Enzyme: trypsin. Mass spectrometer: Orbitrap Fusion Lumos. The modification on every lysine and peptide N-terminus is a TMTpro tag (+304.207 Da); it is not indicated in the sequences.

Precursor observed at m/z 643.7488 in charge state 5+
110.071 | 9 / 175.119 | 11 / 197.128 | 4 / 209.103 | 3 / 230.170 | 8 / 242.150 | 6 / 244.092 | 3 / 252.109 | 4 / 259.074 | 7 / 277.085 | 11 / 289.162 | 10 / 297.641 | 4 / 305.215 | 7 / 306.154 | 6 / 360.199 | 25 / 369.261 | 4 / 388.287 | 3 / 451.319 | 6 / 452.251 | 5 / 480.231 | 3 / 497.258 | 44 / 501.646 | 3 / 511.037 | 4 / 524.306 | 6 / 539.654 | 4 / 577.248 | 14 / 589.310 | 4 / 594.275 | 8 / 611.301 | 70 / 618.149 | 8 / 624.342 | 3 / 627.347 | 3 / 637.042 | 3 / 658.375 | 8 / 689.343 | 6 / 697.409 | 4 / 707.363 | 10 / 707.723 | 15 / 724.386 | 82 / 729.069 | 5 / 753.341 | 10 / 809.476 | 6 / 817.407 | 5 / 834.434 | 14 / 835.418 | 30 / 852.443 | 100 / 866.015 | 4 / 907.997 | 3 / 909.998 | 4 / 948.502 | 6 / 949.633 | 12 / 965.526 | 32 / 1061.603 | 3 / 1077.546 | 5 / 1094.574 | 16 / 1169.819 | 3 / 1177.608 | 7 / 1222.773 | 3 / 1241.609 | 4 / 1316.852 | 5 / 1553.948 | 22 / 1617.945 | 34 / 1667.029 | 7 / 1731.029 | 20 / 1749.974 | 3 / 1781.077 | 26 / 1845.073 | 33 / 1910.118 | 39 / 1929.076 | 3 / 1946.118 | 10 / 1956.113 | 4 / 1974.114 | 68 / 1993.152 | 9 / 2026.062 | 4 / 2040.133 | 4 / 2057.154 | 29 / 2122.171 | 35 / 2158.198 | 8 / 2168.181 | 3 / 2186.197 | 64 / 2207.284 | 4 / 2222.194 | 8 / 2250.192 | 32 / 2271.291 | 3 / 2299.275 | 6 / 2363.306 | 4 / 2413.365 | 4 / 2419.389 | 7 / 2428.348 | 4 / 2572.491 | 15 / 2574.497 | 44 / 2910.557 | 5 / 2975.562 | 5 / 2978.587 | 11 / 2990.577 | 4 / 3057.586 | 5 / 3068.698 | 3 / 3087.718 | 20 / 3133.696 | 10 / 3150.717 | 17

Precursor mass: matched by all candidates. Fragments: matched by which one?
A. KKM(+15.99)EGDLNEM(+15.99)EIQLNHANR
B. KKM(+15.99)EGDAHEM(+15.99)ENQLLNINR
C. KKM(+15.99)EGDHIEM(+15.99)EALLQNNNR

Result: A, KKM(+15.99)EGDLNEM(+15.99)EIQLNHANR.

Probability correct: 99%
Fragment matches: 110.071 imm. H, 175.119 y1, 209.103 int(HA), 242.150 int(IQ), 244.092 int(NE), 252.109 int(NH), 259.074 int(M(+15.99)E-H2O), 277.085 int(M(+15.99)E), 289.162 y2, 297.641 y5-NH3++, 305.215 whole tag, 306.154 y5++, 360.199 y3, 369.261 b1++, 480.231 y4-NH3, 497.258 y4, 501.646 b5+++, 594.275 y5-NH3, 611.301 y5, 707.363 y6-NH3, 707.723 b10+++, 724.386 y6, 809.476 b6++, 835.418 y7-NH3, 852.443 y7, 866.015 b7++, 948.502 y8-NH3, 965.526 y8, 1077.546 y9-NH3, 1094.574 y9, 1169.819 b2, 1177.608 y10-CH4SO, 1241.609 y10, 1316.852 b3, 1553.948 b6-CH4SO, 1617.945 b6, 1667.029 b7-CH4SO, 1731.029 b7, 1781.077 b8-CH4SO, 1845.073 b8, 1910.118 b9-CH4SO, 1946.118 a9, 1956.113 b9-H2O, 1974.114 b9, 2057.154 b10-CH4SO, 2186.197 b11-CH4SO, 2222.194 a11, 2250.192 b11, 2299.275 b12-CH4SO